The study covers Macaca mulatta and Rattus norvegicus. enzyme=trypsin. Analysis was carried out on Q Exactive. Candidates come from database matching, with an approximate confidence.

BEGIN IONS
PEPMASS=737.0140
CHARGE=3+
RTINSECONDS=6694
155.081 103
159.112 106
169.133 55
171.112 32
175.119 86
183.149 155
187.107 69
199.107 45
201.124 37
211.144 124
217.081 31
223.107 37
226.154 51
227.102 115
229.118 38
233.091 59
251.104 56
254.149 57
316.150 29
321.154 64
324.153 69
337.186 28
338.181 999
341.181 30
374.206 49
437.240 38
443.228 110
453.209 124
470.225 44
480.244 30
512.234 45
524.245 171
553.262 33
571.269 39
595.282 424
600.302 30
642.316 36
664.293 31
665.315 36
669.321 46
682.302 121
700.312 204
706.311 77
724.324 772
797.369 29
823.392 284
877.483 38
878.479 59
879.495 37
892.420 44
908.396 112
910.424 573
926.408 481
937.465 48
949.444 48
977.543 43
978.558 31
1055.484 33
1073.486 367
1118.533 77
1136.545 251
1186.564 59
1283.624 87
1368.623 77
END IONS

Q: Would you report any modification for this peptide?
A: No, none to report.

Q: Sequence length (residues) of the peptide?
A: Length: 20 residues.

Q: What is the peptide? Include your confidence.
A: GPVSETEPEPLYSVEAADYR
Probability: 0.99

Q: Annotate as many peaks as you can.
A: 155.08 = b2; 159.11 = VS-CO internal; 175.12 = y1; 183.15 = PL-CO internal; 187.11 = VS internal; 199.11 = EP-CO internal; 201.12 = VE-CO internal; 211.14 = PL internal; 217.08 = SE internal; 223.11 = YS-CO internal; 226.15 = a3; 227.10 = EP internal; 229.12 = VE internal; 233.09 = YS-H2O internal; 251.10 = YS internal; 254.15 = b3; 316.15 = VSE internal; 321.15 = y2-NH3; 324.15 = PEP internal; 338.18 = y2; 341.18 = b4; 374.21 = PLY internal; 437.24 = PEPL internal; 453.21 = y3; 470.23 = b5; 524.25 = y4; 553.26 = b6-H2O; 571.27 = b6; 595.28 = y5; 600.30 = PEPLY internal; 642.32 = y11 2+; 682.30 = b7-H2O; 700.31 = b7; 706.31 = y6-H2O; 724.32 = y6; 797.37 = b8; 823.39 = y7; 892.42 = y8-H2O; 908.40 = b9-H2O; 910.42 = y8; 926.41 = b9; 1055.48 = y9-H2O; 1073.49 = y9; 1118.53 = b11-H2O; 1136.55 = b11; 1186.56 = y10; 1283.62 = y11; 1368.62 = b13-H2O